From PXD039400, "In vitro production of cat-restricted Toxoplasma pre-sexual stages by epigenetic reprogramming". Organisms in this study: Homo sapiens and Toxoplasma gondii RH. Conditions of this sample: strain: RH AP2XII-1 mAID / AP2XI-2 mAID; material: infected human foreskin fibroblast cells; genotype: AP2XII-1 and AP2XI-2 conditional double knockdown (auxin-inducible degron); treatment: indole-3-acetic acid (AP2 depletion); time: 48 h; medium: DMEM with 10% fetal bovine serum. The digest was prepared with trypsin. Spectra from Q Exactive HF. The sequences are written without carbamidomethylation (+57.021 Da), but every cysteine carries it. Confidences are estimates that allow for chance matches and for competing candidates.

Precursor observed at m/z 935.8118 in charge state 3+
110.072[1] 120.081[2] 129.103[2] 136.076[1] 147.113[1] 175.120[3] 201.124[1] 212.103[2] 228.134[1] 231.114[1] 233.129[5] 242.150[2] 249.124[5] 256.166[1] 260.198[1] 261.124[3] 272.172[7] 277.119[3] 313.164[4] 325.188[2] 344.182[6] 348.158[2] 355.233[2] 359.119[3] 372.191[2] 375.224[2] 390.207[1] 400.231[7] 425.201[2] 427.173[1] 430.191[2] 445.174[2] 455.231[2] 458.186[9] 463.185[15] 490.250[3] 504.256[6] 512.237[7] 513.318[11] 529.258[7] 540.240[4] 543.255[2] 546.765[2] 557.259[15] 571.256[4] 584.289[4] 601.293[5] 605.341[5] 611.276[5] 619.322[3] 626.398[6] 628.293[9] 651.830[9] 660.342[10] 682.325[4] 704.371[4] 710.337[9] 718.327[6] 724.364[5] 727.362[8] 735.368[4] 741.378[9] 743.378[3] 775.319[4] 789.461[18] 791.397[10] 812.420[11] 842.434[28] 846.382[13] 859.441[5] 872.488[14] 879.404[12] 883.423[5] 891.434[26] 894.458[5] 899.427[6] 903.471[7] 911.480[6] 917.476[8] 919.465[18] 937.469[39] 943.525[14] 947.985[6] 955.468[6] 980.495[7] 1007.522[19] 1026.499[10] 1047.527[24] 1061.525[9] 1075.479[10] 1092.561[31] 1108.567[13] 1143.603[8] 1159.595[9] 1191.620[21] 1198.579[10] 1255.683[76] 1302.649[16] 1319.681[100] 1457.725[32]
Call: VDENVVAIALPYSDPNTAM[+15.9949]YIIQPR
Probability correct: 98%
Close rivals: n/a
PTMs: oxidation on M19 | Formula: C125H197N31O40S | Monoisotopic mass: 2804.4055 Da | Explained intensity: 47% | Backbone bonds with an ion: 14 of 24 | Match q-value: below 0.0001 | Protein match: Serine protease inhibitor, putative (BN1205_005670, B6KGP8)
Matched peaks:
m/z 175.120: y1 +R
m/z 272.172: y2 +P
m/z 400.231: y3 +Q
m/z 513.318: y4 +I
m/z 626.398: y5 +I
m/z 789.461: y6 +Y
m/z 1007.522: y8 +AM[+15.9949]
m/z 1108.567: y9 +T
m/z 1319.681: y11 +PN
m/z 660.342: y11^2
m/z 891.434: y15^2
m/z 947.985: y16^2 +L
m/z 458.186: b4
m/z 557.259: b5 +V
m/z 727.362: b7 +VA
m/z 911.480: b9 +IA
m/z 919.465: y7-NH3
m/z 1255.683: y11-CH4SO
m/z 1302.649: y11-NH3
m/z 651.830: y11-NH3^2
m/z 540.240: b5-NH3
m/z 710.337: b7-NH3
m/z 894.458: b9-NH3
m/z 430.191: a4
m/z 529.258: a5
m/z 256.166: internal-AIA
m/z 348.158: internal-PYS
m/z 355.233: internal-IIQ
m/z 359.119: internal-DEN
m/z 463.185: internal-PYSD
m/z 136.076: immonium Y